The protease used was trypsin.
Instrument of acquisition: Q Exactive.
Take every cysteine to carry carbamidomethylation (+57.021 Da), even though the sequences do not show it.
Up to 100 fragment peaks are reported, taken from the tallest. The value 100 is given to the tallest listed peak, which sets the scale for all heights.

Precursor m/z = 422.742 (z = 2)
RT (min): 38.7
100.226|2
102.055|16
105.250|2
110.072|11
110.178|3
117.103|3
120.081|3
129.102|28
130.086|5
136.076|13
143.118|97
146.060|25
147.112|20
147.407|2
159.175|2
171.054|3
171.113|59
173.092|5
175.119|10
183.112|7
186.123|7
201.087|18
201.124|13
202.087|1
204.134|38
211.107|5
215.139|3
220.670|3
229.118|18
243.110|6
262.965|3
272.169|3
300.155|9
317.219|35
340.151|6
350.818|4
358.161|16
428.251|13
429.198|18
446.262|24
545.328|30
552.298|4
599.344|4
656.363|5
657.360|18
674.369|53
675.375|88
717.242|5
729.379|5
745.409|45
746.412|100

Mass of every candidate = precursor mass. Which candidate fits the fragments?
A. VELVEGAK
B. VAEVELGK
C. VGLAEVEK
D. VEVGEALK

B
Totals of matched b and y ions: 3 for A, 9 for B, 2 for C and 3 for D.

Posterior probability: 0.99
Marked peaks: 143.118 a2, 171.113 b2, 674.369 y6, 745.409 y7, 204.134 y2, 317.219 y3, 545.328 y5, 129.102 y1-H2O, 446.262 y4, 147.112 y1, 201.087 internal AE, 229.118 internal EV, 429.198 internal AEVE, 358.161 internal EVE, 102.055 imm E, 201.124 internal EV-CO, 428.251 y4-H2O, 300.155 b3, 186.123 y2-H2O, 340.151 internal EVE-H2O, 656.363 y6-H2O, 211.107 internal EV-H2O, 173.092 internal AE-CO, 130.086 y1-NH3